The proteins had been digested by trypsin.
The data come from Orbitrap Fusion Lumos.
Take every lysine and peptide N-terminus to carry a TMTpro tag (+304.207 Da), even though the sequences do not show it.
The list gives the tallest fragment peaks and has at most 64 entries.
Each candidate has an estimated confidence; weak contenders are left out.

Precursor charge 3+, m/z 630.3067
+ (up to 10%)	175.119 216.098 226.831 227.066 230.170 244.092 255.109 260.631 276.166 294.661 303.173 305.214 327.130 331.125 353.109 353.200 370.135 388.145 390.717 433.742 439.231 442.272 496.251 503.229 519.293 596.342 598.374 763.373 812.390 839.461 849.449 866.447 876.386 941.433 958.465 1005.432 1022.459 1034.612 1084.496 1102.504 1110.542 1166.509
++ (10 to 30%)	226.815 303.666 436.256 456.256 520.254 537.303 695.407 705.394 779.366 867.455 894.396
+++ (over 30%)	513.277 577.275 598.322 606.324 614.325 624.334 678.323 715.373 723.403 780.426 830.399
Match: MTSVGSQDTTGPM(ox)TR 0.99
Molecular formula: C69[13C]7H130N20[15N]2O29S2
Calculated mass: 1887.8991 Da
Error: -0.4 ppm
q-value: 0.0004
Annotated peaks: [(175.119, "y1"), (276.166, "y2"), (520.254, "y4"), (260.631, "y4(2+)"), (577.275, "y5"), (678.323, "y6"), (779.366, "y7"), (894.396, "y8"), (1022.459, "y9"), (1166.509, "y11"), (436.256, "b1"), (537.303, "b2"), (624.334, "b3"), (723.403, "b4"), (780.426, "b5"), (867.455, "b6"), (1110.542, "b8"), (456.256, "y4-CH4SO"), (503.229, "y4-NH3"), (513.277, "y5-CH4SO"), (614.325, "y6-CH4SO"), (715.373, "y7-CH4SO"), (830.399, "y8-CH4SO"), (876.386, "y8-H2O"), (1005.432, "y9-NH3"), (1102.504, "y11-CH4SO"), (519.293, "b2-H2O"), (606.324, "b3-H2O"), (705.394, "b4-H2O"), (849.449, "b6-H2O"), (596.342, "a3"), (695.407, "a4"), (839.461, "a6"), (216.098, "internal-SQ"), (244.092, "internal-QD"), (331.125, "internal-SQD"), (388.145, "internal-GSQD"), (305.214, "intact tag")]